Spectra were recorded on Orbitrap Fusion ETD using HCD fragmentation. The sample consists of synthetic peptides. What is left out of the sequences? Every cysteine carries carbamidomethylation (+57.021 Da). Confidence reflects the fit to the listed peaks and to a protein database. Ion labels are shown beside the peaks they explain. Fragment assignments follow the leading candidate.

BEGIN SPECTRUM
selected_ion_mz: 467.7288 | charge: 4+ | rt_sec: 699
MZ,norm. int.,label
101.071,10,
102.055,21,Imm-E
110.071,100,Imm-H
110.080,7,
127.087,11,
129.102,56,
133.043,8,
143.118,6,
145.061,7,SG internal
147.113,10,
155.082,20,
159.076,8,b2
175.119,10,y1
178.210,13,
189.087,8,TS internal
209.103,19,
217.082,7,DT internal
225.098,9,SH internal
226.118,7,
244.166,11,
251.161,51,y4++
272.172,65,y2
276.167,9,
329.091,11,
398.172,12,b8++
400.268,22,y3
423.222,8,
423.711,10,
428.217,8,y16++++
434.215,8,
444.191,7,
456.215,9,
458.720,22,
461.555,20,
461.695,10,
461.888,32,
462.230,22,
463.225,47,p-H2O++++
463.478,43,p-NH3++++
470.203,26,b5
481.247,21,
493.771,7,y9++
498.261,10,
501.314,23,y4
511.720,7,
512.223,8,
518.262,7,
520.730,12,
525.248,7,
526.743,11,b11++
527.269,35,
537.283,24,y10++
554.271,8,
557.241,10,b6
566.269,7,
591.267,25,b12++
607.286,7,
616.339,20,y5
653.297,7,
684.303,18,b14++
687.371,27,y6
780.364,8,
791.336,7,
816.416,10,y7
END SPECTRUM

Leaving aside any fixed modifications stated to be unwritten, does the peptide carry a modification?
No modifications to list.

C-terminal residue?
It is arginine (R).

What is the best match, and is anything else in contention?
ASHSSSHTSGIEADTKPR (confidence 99%)